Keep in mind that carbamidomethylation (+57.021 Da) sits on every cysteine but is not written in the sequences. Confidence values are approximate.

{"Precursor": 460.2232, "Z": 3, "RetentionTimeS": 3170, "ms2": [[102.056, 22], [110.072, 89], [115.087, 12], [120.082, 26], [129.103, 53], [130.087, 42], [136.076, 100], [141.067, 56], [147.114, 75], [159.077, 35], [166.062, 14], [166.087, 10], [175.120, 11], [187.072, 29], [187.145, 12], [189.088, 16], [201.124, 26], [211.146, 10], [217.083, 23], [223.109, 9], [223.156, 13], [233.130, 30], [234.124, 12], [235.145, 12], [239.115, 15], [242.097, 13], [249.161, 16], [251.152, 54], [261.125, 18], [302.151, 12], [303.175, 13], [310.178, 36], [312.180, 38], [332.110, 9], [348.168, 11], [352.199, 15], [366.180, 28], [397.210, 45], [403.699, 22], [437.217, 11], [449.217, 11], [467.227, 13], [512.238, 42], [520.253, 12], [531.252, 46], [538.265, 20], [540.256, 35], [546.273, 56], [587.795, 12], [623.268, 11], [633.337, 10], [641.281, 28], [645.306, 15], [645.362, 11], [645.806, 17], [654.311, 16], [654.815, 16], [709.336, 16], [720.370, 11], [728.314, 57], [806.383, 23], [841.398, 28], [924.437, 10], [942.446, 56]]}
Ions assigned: {"147.114": "y1 +K", "310.178": "y2 +Y", "397.210": "y3 +S", "512.238": "y4 +D", "641.281": "y5 +E", "728.314": "y6 +S", "841.398": "y7 +L", "942.446": "y8 +T", "540.256": "y9^2 +H", "654.311": "y11^2 +DL", "187.072": "b2 +AD", "437.217": "b4 +LH", "538.265": "b5 +T", "129.103": "y1-18", "130.087": "y1-17", "623.268": "y5-18", "924.437": "y8-18", "531.252": "y9-18^2", "587.795": "y10-18^2", "645.306": "y11-18^2", "645.806": "y11-17^2", "520.253": "b5-18", "633.337": "b6-18", "720.370": "b7-18", "159.077": "a2", "189.088": "int(SE-28)", "201.124": "int(LS)", "217.083": "int(SE)", "223.156": "int(LH-28)", "239.115": "int(HT)", "251.152": "int(LH)", "332.110": "int(SED)", "352.199": "int(LHT)", "366.180": "int(DLH)", "467.227": "int(DLHT)", "102.056": "immonium E", "110.072": "immonium H", "136.076": "immonium Y", "654.815": "y11^2+i"}
Putative peptide: ADLHTLSEDSYK
Match probability: 99%
Modified residues: none; Chemical formula: C59H91N15O23; Monoisotopic mass: 1377.6412 Da; Bond coverage: 11 of 11; Species: Homo sapiens; Stretches of unproven order: none

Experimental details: Species of origin: Homo sapiens. Recorded for this sample: material: saliva; clinical group: healthy; fraction: 1. Peptides were fragmented with HCD.